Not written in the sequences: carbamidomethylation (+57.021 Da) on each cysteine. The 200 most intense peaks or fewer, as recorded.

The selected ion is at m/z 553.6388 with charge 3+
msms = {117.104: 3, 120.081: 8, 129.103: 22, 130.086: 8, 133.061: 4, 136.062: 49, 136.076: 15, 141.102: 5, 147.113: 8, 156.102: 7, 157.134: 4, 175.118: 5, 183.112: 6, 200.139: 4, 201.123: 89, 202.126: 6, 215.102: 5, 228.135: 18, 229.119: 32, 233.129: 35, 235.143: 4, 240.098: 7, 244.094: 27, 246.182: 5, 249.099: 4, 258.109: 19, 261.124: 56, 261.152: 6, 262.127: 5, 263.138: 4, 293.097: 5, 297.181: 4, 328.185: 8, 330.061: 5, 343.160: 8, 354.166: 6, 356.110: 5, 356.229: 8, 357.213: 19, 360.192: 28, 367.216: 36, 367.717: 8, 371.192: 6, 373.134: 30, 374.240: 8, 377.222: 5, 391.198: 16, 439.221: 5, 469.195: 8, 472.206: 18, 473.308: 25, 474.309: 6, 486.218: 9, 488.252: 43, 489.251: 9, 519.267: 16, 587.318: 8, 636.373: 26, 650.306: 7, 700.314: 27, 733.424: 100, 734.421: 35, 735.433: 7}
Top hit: DIVDQELLPYVQVK [99%]
Elemental formula: C76H123N17O24
Backbone bonds with an ion: 9 of 13
Source protein: Intermembrane phospholipid transport system binding protein MlaC (mlaC, A0A2X3F906)
Protein's organism: Klebsiella pneumoniae
Peak assignments:
129.103: y1-18
130.086: y1-17
136.076: imm Y
147.113: y1
200.139: int(VQ-28)
201.123: a2
202.126: a2 isotope
215.102: int(VD)
228.135: int(VQ)
229.119: b2
233.129: int(PY-28)
235.143: int(YV-28)
240.098: int(QE-18)
244.094: int(DQ)
246.182: y2
258.109: int(QE)
261.124: int(PY)
262.127: int(PY) isotope
263.138: int(YV)
328.185: b3
343.160: int(VDQ)
356.229: y3-18
357.213: y3-17
360.192: int(PYV)
367.216: y6^2+
367.717: y6^2+ isotope
371.192: int(QEL)
373.134: int(DQE)
374.240: y3
391.198: int(YVQ)
472.206: int(VDQE)
473.308: y4
474.309: y4 isotope
486.218: int(DQEL)
488.252: int(PYVQ)
489.251: int(PYVQ) isotope
587.318: int(PYVQV)
636.373: y5
700.314: b6
733.424: y6
734.421: y6 isotope

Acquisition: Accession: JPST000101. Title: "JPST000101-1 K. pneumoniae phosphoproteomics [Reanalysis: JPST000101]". Sample organism: Klebsiella pneumoniae. Proteins were cut into peptides with trypsin. Which instrument? TripleTOF 5600.